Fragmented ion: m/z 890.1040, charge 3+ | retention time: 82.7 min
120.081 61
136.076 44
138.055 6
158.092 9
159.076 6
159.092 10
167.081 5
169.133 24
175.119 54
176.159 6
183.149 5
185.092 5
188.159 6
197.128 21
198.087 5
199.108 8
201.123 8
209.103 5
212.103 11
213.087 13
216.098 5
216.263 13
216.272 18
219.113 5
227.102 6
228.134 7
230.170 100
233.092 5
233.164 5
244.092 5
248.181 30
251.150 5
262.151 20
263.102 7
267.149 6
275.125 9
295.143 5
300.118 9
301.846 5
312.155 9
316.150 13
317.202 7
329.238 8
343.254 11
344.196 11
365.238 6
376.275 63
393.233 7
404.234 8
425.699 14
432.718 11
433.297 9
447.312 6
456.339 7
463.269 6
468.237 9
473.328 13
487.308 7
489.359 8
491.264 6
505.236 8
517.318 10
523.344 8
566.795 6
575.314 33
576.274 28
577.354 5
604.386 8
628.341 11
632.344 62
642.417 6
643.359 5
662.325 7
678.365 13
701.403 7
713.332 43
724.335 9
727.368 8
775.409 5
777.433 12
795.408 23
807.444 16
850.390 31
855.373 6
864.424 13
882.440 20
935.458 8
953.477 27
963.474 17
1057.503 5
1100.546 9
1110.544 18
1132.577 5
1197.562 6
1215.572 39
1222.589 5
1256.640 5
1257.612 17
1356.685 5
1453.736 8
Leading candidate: [+229.1629]-SSLDYSAFDPVFFLHHANTDR
Confidence in the match: 0.99
Modifications: a TMT 6/10/11-plex tag on the N-terminus | Formula: C119[13C]4H175N30[15N]O36 | Calculated monoisotopic mass: 2667.2921 Da | Precursor mass error: -0.7 ppm | Matched intensity: 62% | Bonds covered: 18 of 20 | Measured neutral mass: 2667.290 Da | Specificity: one end was not made by the enzyme | Residues the ladder does not order: N18-D20
Fragment assignments:
- F immonium, 120.081
- Y immonium, 136.076
- y1-NH3, 158.092
- internal SA, 159.076
- internal PV-CO, 169.133
- y1, 175.119
- internal DP-CO, 185.092
- internal PV, 197.128
- internal NT-H2O, 198.087
- internal SL, 201.123
- internal HA, 209.103
- internal DP, 213.087
- internal NT, 216.098
- internal AF, 219.113
- tag ion, 230.170
- internal LH, 251.150
- internal FD, 263.102
- internal FF-CO, 267.149
- internal HH, 275.125
- internal FF, 295.143
- internal DPV, 312.155
- internal SLD, 316.150
- b1, 317.202
- internal PVF, 344.196
- b2, 404.234
- y7(2+), 425.699
- internal PVFF, 491.264
- y4, 505.236
- b3, 517.318
- y5, 576.274
- b4, 632.344
- y6, 713.332
- y12(2+), 727.368
- b5, 795.408
- y7, 850.390
- b6-H2O, 864.424
- b6, 882.440
- b7-H2O, 935.458
- b7, 953.477
- y8, 963.474
- b8, 1100.546
- y9, 1110.544
- b9-H2O, 1197.562
- b9, 1215.572
- y10, 1257.612
- y11, 1356.685
- y12, 1453.736

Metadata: The sample was prepared from Haliotis discus hannai. Recorded for this sample: run type: fraction series; material: cerebral ganglion; time of day: 00:00 (group D) and 12:00 (group L) mixed in TMT set. The peptides come from proteins digested with trypsin. Note that the data were acquired on LTQ FT with HCD fragmentation.